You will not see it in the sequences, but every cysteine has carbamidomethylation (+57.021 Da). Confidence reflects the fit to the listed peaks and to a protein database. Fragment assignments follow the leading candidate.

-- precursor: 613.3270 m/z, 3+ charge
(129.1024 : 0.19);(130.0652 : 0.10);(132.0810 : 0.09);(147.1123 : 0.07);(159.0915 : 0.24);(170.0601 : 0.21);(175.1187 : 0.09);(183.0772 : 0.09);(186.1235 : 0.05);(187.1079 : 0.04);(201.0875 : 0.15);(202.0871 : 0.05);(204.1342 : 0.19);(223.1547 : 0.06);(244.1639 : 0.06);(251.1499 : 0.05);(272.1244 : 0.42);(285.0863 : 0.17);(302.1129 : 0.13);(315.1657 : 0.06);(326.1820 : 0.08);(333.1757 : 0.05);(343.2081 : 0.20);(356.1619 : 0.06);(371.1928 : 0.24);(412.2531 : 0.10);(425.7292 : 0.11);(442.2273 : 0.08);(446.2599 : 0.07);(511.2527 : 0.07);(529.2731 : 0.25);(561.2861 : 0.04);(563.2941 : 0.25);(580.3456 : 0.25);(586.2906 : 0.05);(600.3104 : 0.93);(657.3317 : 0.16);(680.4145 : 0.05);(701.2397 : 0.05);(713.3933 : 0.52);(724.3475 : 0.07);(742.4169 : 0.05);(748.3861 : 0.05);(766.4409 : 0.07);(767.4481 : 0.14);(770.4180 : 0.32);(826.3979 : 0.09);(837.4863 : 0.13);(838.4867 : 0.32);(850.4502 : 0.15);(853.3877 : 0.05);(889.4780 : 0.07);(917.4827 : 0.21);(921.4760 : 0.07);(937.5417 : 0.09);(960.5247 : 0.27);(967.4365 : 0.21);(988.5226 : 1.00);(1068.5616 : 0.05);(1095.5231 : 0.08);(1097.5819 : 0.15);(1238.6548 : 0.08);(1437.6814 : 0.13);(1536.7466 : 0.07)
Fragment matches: y1 +R (175.1187), y3 +PA (343.2081), y5 +GE (529.2731), y6 +A (600.3104), y7 +I (713.3933), y8 +H (850.4502), y8++ (425.7292), y10 +FA (1068.5616), b5 (586.2906), b6 +A (657.3317), b7 +L (770.4180), b8 +F (917.4827), b9 +A (988.5226), b10++ +H (563.2941), b11 +I (1238.6548), b14++ +AGE (748.3861), y3-NH3 (326.1820), a7 (742.4169), a9 (960.5247), internal-EA-H2O (183.0772), internal-EA (201.0875), internal-HI-CO (223.1547), internal-HI (251.1499), internal-IAGE (371.1928)
Best match: RSNVEALFAHIAGEPAR
Reliability: 0.99
Modifications: none | Chemical formula: C80H128N26O24 | Calculated monoisotopic mass: 1836.9595 Da | Share of listed intensity explained: 54% | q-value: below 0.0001 | Neutral mass: 1836.959 Da
Probable co-eluting peptide: WDVAEAAKNEYDLEGK, charge 3, m/z 613.29; its peaks: y1 (147.1123), y2 (204.1342), b2 (302.1129), y3 (333.1757), y4 (446.2599), y5 (561.2861), y6 (724.3475), y7 (853.3877), y8 (967.4365), y9 (1095.5231), y13 (1437.6814), y14 (1536.7466)

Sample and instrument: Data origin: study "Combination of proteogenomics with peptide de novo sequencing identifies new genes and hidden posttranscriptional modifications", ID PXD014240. This one is from Sordaria macrospora. Experimental condition: strain: R19027 (wild type); genotype: wild type; genome: PRJNA391581; material: mycelium; time: 7 days; medium: BMM liquid medium; method: trypsin digestion, pH 8. Digestion enzyme: trypsin.